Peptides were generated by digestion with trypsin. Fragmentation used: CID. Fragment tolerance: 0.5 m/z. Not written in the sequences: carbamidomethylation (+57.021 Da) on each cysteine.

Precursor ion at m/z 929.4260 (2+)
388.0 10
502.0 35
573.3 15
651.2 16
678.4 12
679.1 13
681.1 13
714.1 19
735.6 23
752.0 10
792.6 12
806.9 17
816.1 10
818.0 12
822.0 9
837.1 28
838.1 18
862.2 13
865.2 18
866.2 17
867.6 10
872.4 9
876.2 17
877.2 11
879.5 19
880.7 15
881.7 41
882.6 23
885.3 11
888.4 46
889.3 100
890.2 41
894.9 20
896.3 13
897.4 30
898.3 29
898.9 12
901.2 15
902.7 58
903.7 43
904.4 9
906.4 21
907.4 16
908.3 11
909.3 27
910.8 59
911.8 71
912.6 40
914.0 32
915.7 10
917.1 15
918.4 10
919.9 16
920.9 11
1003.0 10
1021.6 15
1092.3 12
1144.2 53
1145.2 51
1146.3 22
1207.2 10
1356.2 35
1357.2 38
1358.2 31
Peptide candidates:
  DSNANPDPPIWSEIM[+15.9949]R, 0.90
Modified residues: oxidation on M15
Chemical formula: C79H120N22O28S
Theoretical neutral mass: 1856.8363 Da
Bonds covered: 5 of 15
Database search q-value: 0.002
Neutral mass: 1856.837 Da
Stretches of unproven order: D1-A4, P6-D7, P8-I10, S12-R16
Assignments:
651.2: y5
837.1: y6
1144.2: y9
1356.2: y11
735.6: y12 2+
388.0: b4
502.0: b5
714.1: b7
1207.2: b11
838.1: y6 13C